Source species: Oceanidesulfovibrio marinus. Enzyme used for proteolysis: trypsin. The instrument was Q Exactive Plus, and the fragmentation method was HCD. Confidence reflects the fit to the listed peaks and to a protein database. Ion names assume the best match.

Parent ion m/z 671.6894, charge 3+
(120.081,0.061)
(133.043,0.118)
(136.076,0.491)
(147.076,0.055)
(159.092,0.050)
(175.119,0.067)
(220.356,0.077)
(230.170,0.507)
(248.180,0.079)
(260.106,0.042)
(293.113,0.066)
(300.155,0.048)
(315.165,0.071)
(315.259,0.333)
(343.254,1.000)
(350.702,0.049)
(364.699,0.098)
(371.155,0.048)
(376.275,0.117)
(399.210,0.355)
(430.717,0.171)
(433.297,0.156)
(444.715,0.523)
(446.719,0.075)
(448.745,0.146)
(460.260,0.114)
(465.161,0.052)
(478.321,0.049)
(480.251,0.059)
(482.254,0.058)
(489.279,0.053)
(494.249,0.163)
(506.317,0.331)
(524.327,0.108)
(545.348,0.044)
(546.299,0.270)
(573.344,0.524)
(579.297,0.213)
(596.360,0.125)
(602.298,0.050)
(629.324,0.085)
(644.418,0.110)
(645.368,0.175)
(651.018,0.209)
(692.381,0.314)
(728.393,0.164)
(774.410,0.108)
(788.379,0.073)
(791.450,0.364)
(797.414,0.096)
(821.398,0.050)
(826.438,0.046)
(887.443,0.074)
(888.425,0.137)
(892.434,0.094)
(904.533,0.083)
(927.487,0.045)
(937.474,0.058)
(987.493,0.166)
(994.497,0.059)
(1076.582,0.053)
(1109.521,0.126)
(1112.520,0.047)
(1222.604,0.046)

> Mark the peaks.
y1 +R = 175.119 | y5 = 489.279 | y6 +G = 546.299 | y7 +V = 645.368 | y8 +E = 774.410 | y9 +Y = 937.474 | y10 +G = 994.497 | y11 +N[Deamidated] = 1109.521 | y12 +I = 1222.604 | b3 +[TMT6plex]-AYD = 579.297 | b4 +L = 692.381 | b5 +V = 791.450 | b6 +I = 904.533 | b8 +N[Deamidated]G = 1076.582 | int(GGSI) = 315.165 | int(N[Deamidated]GYE) = 465.161 | imm(Y) = 136.076 | intact tag = 230.170

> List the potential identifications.
1. [TMT6plex]-AYDLVIN[Deamidated]GYEVGGGSIR, 0.99

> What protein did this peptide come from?
Aspartate--tRNA(Asp/Asn) ligase (aspS, A0A6P1ZJT6), residues 495 to 511.

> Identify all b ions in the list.
b3, b4, b5, b6 and b8.

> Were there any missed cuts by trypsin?
There are none.

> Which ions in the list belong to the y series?
y1, y5, y6, y7, y8, y9, y10, y11 and y12.